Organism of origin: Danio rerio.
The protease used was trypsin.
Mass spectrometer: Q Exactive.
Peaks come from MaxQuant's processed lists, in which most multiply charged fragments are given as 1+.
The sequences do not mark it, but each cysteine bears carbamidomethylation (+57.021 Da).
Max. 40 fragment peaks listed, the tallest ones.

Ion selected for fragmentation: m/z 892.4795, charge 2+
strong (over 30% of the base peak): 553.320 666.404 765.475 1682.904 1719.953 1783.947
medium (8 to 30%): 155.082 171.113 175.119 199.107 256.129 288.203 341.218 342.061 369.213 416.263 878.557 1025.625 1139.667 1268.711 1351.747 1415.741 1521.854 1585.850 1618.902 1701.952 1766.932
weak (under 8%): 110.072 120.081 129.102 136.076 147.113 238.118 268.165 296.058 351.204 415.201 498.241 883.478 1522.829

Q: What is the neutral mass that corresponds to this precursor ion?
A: M = (m/z − 1.00728) × 2 = 1782.944 Da.

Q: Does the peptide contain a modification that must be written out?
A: Yes, this peptide has oxidation on M5.

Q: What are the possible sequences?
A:
1. TPGLM[Oxidation]ENFLVIHQLR, 99%

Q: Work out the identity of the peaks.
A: {"y1+": 175.119, "y2+": 288.203, "y3+": 416.263, "y4+": 553.320, "y5+": 666.404, "y6+": 765.475, "y7+": 878.557, "y8+": 1025.625, "y9+": 1139.667, "y10+": 1268.711, "y11+": 1415.741, "y13+": 1585.850, "y14+": 1682.904, "b2+": 199.107, "b3+": 256.129, "b4+": 369.213, "y11-CH4SO+": 1351.747, "y13-CH4SO+": 1521.854, "y14-CH4SO+": 1618.902, "b3-H2O+": 238.118, "b4-H2O+": 351.204, "b5-H2O+": 498.241, "a2+": 171.113, "a4+": 341.218, "prec-H2O++": 883.478, "prec+": 1783.947, "int PG": 155.082, "int PGL": 268.165, "int PGLM[Oxidation]": 415.201, "immonium H": 110.072, "immonium F": 120.081}

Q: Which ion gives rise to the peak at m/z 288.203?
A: The peak at m/z 288.203 comes from y2+, that is, the last 2 residues (LR), charge 1+.

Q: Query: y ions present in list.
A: y1, y2, y3, y4, y5, y6, y7, y8, y9, y10, y11, y13 and y14.